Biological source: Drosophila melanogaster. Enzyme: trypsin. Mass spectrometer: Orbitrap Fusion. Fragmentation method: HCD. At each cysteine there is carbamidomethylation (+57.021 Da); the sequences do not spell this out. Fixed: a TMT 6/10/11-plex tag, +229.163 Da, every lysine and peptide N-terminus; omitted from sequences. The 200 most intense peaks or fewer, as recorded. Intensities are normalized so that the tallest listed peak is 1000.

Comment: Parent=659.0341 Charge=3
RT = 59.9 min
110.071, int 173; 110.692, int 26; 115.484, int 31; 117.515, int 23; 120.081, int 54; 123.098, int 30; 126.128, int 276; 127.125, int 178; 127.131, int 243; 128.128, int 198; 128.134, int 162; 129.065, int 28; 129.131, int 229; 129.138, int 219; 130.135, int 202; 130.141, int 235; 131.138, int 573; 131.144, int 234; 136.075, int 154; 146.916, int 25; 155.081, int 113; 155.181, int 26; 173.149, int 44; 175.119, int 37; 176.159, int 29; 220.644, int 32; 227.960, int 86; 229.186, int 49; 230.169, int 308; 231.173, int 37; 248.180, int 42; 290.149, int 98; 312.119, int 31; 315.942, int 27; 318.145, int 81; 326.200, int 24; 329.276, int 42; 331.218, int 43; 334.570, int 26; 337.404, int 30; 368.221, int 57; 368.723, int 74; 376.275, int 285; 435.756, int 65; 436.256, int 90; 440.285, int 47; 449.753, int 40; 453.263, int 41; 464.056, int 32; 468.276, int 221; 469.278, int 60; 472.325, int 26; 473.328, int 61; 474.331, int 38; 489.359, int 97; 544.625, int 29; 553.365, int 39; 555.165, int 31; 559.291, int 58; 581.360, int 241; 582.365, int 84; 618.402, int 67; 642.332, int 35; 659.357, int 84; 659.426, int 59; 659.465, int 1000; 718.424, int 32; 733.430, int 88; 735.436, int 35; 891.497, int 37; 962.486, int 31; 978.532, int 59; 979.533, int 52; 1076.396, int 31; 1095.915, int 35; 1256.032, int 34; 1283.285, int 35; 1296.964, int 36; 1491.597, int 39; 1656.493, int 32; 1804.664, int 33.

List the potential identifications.
1. THLPGYVSSADELK (secure, 99%)

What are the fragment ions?
376.275 [y1], 489.359 [y2], 618.402 [y3], 733.430 [y4], 891.497 [y6], 978.532 [y7], 331.218 [b1], 468.276 [b2], 581.360 [b3], 735.436 [b5], 368.221 [b5++], 449.753 [b6++], 440.285 [a2], 553.365 [a3], 155.081 [int PG], 318.145 [int PGY], 110.071 [imm. H], 136.075 [imm. Y], 230.169 [tag ion], 126.128 [reporter ion], 127.125 [reporter ion], 127.131 [reporter ion], 128.128 [reporter ion], 128.134 [reporter ion], 129.131 [reporter ion], 129.138 [reporter ion], 130.135 [reporter ion], 130.141 [reporter ion], 131.138 [reporter ion], 131.144 [reporter ion], 231.173 [tag ion isotope], 469.278 [b2 isotope], 582.365 [b3 isotope], 979.533 [y7 isotope]